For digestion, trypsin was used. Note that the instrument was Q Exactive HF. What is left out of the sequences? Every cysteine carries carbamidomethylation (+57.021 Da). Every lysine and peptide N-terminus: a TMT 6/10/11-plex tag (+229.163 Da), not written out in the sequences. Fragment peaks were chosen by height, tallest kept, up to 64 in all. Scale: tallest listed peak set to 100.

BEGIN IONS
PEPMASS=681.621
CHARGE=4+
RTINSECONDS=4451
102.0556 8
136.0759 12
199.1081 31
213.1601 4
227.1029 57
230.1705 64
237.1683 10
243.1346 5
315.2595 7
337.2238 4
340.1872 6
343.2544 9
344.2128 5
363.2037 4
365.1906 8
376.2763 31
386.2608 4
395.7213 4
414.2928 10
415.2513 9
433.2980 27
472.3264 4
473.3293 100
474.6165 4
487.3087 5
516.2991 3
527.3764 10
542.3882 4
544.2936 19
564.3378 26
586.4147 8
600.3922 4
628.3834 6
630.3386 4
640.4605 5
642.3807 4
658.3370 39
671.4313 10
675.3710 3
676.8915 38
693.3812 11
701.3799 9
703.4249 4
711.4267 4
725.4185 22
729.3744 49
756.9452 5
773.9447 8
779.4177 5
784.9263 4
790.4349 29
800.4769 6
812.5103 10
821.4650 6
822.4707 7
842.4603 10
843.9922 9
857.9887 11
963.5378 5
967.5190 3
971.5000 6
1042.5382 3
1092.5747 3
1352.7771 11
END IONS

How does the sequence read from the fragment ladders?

The precursor appears at m/z 681.621 with charge 4+; its neutral mass is 2722.455 Da.

y-ion series, C-terminus onward, starting at 19.018 (water plus a proton):
y1 376.2763: +357.2585 = K(+229.16)
y2 433.2980: +57.0217 = G
y3 564.3378: +131.0398 = M
y4 693.3812: +129.0434 = E
y5 790.4349: +97.0537 = P
From the last y ion to the whole peptide (MH+): 1933.03 = an open gap

Reading from the N-terminal end, the b series starts at a proton (1.007):
b1 344.2128: +343.2055 = N with the terminal +229.16
b2 415.2513: +71.0385 = A
b3 544.2936: +129.0423 = E
b4 658.3370: +114.0434 = N
b5 729.3744: +71.0374 = A
b6 842.4603: +113.0859 = L/I
b7 971.5000: +129.0397 = E
b8 1042.5382: +71.0382 = A

Across the two ladders, b 1042.5382 to the complement of y 790.4349: 891.50 = an open gap

Together the steps give NAENALEA[891.50]PEMGK, with each open stretch written as its mass. Leu and Ile weigh the same, so both are written L.

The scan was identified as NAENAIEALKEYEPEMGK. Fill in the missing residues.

LK[+229.1629]EYE weighs 891.490, for the gap of 891.50.
Total: 2722.446 Da calculated, 2722.455 Da from the precursor.

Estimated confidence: 0.99
Marked peaks:
376.2763  y1 +K
433.2980  y2 +G
564.3378  y3 +M
693.3812  y4 +E
790.4349  y5 +P
395.7213  y5 2+
784.9263  y9 2+
344.2128  b1 +N
415.2513  b2 +A
544.2936  b3 +E
658.3370  b4 +N
729.3744  b5 +A
842.4603  b6 +I
971.5000  b7 +E
1042.5382  b8 +A
756.9452  b10 2+ +LK
821.4650  b11 2+ +E
967.5190  b13 2+ +YE
675.3710  y4-H2O
516.2991  a3
630.3386  a4
701.3799  a5
542.3882  int ALK
600.3922  int LKE
671.4313  int EALK
779.4177  int KEYE
102.0556  immonium E
136.0759  immonium Y
230.1705  intact tag